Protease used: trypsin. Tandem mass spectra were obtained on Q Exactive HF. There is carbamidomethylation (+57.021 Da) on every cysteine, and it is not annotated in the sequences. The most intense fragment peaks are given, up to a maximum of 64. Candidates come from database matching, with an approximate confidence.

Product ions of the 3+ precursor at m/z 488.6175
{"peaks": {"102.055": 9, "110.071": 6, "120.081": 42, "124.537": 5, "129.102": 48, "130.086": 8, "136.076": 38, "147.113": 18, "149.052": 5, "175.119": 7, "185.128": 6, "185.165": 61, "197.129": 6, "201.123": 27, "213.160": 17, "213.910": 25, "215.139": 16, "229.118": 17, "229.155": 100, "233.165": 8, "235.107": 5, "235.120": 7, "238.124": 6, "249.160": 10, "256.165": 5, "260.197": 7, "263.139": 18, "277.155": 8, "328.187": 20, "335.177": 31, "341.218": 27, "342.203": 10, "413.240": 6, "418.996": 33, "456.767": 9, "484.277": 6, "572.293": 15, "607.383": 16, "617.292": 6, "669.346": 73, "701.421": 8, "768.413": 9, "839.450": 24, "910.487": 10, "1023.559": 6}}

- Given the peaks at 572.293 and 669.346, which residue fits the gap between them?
  The separation is 97.053, consistent with proline (P) at residue mass 97.053.

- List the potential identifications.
  LVDIIAAVPPHYR 0.99

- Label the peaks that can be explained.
  175.12 (y1+ +R) | 238.12 (y3++ +HY) | 572.29 (y4+ +P) | 669.35 (y5+ +P) | 335.18 (y5++) | 768.41 (y6+ +V) | 839.45 (y7+ +A) | 910.49 (y8+ +A) | 213.16 (b2+ +LV) | 328.19 (b3+ +D) | 607.38 (b6-H2O+) | 185.17 (a2+) | 185.13 (internal IA) | 197.13 (internal VP) | 201.12 (internal DI-CO) | 229.12 (internal DI) | 235.12 (internal PH) | 256.17 (internal IAA) | 342.20 (internal DII) | 413.24 (internal DIIA) | 110.07 (imm(H)) | 136.08 (imm(Y))

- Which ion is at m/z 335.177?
  m/z 335.177, ion y5++, the last 5 residues (PPHYR), charge 2+.

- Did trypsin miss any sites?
  No site was missed.